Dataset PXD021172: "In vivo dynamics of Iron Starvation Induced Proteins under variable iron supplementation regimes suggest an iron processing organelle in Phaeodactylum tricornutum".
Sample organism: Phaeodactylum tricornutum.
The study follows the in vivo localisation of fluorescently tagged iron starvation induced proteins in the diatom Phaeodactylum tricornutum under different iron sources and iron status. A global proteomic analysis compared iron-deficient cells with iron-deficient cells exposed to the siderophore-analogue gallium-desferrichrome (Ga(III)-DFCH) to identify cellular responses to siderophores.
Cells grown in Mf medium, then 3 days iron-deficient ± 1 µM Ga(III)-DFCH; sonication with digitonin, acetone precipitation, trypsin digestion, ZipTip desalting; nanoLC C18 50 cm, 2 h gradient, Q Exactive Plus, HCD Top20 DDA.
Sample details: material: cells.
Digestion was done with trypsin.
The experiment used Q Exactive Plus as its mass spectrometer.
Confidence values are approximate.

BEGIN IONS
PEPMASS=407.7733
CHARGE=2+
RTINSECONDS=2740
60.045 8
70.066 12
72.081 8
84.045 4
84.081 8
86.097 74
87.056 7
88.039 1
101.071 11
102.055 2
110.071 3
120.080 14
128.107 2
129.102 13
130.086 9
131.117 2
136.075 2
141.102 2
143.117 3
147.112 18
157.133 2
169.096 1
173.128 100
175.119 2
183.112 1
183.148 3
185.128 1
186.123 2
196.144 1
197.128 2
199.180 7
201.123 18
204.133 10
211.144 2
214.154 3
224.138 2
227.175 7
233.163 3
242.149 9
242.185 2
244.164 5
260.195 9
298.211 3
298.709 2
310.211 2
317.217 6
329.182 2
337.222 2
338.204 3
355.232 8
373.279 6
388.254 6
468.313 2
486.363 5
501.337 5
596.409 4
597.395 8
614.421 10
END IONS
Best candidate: SLQLLLK (confidence 99%)
Modified residues: none
Theoretical neutral mass: 813.5324 Da
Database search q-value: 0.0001
Source protein: Uncharacterized protein (PHATRDRAFT_49647, B7GBB7)
Position in protein: 509-515
Observed mass: 813.532 Da
Annotated peaks: 173.13 a2, 86.10 imm(L/I), 201.12 b2, 147.11 y1, 129.10 y1-H2O, 101.07 imm(Q), 614.42 y5, 130.09 y1-NH3, 260.20 y2, 242.15 int(LQ), 84.08 imm(K-NH3), 355.23 int(LQL), 60.05 a1, 597.40 y5-NH3, 199.18 int(LL-CO), 227.18 int(LL), 373.28 y3, 486.36 y4, 84.05 imm(Q-NH3), 214.15 int(LQ-CO), 329.18 b3, 468.31 int(LQLL), 242.19 y2-H2O, 183.11 b2-H2O